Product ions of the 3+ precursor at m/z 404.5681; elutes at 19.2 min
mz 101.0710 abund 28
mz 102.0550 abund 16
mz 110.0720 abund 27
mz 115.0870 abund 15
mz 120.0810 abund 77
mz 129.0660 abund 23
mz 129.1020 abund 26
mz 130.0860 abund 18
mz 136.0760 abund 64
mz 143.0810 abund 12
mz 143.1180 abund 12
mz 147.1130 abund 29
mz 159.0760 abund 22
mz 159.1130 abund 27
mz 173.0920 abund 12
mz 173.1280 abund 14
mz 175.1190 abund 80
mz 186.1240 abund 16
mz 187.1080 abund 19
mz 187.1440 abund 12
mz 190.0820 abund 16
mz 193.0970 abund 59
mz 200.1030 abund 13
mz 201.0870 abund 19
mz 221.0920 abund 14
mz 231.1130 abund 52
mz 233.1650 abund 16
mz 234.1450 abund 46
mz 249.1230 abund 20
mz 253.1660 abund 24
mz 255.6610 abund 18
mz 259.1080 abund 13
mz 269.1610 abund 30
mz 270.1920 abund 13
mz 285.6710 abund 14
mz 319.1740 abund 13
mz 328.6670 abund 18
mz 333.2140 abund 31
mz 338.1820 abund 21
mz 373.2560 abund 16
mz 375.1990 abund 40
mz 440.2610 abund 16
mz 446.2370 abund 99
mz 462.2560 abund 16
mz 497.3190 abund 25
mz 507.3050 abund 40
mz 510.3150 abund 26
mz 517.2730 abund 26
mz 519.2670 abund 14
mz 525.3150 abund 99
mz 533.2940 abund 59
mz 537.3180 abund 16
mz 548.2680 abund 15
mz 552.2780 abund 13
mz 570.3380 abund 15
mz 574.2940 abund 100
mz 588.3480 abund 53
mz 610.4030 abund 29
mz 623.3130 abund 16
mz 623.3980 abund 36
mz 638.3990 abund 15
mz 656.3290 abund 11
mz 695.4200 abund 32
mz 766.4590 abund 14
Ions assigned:
102.0550 E immonium
175.1190 y1
200.1030 GAA internal
253.1660 b2-NH3
270.1920 b2
375.1990 y3
446.2370 y4
497.3190 a5
507.3050 b5-H2O
517.2730 y5
525.3150 b5
574.2940 y6
610.4030 a6
638.3990 b6
695.4200 b7
766.4590 b8
Candidate peptides:
1. LRPASIGAAAER [99%]
Mods: none
Elemental formula: C51H90N18O16
Calculated mass: 1210.6782 Da
Error: +3.5 ppm
Cleavages seen: 7 of 11

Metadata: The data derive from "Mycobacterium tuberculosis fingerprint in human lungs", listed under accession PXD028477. Species in the dataset: Homo sapiens and Mycobacterium tuberculosis H37Rv. Sample conditions: material: exhaled breath condensate; extract: total protein, trypsin digest. The proteins were cleaved with trypsin. What were the spectra measured on? Q Exactive HF-X.